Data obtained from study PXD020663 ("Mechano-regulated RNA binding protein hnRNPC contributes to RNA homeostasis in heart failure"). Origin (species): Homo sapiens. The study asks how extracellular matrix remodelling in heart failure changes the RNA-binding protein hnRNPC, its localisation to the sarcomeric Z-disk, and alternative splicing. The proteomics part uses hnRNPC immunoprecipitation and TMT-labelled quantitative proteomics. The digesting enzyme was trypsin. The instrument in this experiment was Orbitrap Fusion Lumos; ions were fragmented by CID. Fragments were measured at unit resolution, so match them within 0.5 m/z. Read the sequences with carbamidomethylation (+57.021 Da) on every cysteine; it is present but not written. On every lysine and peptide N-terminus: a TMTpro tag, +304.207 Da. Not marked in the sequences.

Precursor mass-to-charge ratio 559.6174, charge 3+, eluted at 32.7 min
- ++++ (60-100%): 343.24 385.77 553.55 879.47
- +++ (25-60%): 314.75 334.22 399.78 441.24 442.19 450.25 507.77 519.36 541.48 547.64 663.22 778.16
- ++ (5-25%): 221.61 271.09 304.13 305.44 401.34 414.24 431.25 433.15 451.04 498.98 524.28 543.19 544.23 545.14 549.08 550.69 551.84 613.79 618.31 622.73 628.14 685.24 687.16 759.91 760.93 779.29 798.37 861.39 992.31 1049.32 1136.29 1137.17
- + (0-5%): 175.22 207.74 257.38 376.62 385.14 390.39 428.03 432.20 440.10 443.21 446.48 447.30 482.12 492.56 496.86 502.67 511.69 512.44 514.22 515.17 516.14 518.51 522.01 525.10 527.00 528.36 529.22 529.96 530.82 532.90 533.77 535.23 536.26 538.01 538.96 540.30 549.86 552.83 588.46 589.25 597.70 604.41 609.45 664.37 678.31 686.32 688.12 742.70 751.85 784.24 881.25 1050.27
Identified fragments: {"271.09": "b2^2", "304.13": "y2", "314.75": "b3^2", "343.24": "b4^2", "399.78": "b5^2", "414.24": "a1", "431.25": "y7-H2O^2", "433.15": "y3", "441.24": "b6-H2O^2", "442.19": "b1", "443.21": "b1 M+1", "450.25": "b6^2", "496.86": "y8^2", "498.98": "b7-H2O^2", "507.77": "b7^2", "541.48": "b2", "545.14": "y4-NH3", "553.55": "precursor-H2O^3", "618.31": "y11^2", "622.73": "b9^2", "663.22": "y5", "664.37": "y5 M+1", "685.24": "b4", "686.32": "b4 M+1", "687.16": "b10^2", "778.16": "y6", "779.29": "y6 M+1", "798.37": "b5", "879.47": "y7", "992.31": "y8", "1049.32": "y9", "1050.27": "y9 M+1", "1136.29": "y10", "1137.17": "y10 M+1"}
Proposed peptides:
  HVSGITDTEEER (99%)
Modifications: only the fixed ones
Formula: C63[13C]7H114N18[15N]2O27
Monoisotopic mass: 1675.8338 Da
Precursor mass error: -2.0 ppm
From protein: Myomesin-1 (MYOM1, P52179)
Organism: Homo sapiens